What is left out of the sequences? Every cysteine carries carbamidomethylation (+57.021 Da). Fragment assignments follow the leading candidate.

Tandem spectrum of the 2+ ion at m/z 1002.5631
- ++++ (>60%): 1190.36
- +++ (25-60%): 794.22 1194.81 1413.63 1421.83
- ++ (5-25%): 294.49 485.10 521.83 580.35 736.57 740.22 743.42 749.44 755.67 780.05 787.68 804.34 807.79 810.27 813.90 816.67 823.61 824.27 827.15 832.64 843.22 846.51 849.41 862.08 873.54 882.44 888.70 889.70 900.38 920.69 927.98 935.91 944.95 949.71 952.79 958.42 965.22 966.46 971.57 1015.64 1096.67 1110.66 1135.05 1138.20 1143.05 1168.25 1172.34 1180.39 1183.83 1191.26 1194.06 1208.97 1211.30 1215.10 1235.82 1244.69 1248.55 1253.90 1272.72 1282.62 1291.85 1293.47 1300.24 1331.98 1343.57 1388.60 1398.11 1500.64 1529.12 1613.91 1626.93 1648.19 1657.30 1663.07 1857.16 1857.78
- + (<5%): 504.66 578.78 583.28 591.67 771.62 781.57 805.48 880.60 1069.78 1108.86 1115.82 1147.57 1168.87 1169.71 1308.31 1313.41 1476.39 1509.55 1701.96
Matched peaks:
mz,ion
1194.81,y11
1293.47,y12 +V
1421.83,y14 +GA
583.28,b6
810.27,b9 +GAV
1069.78,b12 +GMA
1413.63,b15 +CAI
1500.64,b16 +S
1613.91,b17 +I
849.41,b10-18
1282.62,b14-18
1272.72,a14
Possible sequences:
* ITIVGVGAVGMACAISILMK, probability 90%
Mods: only the fixed ones | Share of listed intensity explained: 20% | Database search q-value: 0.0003 | Protein match: L-lactate dehydrogenase A chain (LDHA, P19858) | Protein positions: 23-42 | Residues the ladder does not order: I1-V6, G7-A8, G10-A12, C13-I15, L18-K20

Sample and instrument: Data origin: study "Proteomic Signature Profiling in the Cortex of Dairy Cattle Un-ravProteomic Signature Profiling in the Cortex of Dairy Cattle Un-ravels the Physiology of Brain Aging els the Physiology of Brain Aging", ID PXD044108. Organism of origin: Bos taurus. SDS lysis, sonication, trypsin digestion on S-Trap filters; nanoUPLC C18 column, 201 min gradient, LTQ Orbitrap XL, DDA with CID top 10; label-free quantification. Sample details: material: brain cortex; health: healthy; treatment: adult (7-12 years). Proteolysis: trypsin. Peptide fragmentation: CID. The fragment scans are low resolution (about ±0.5 m/z).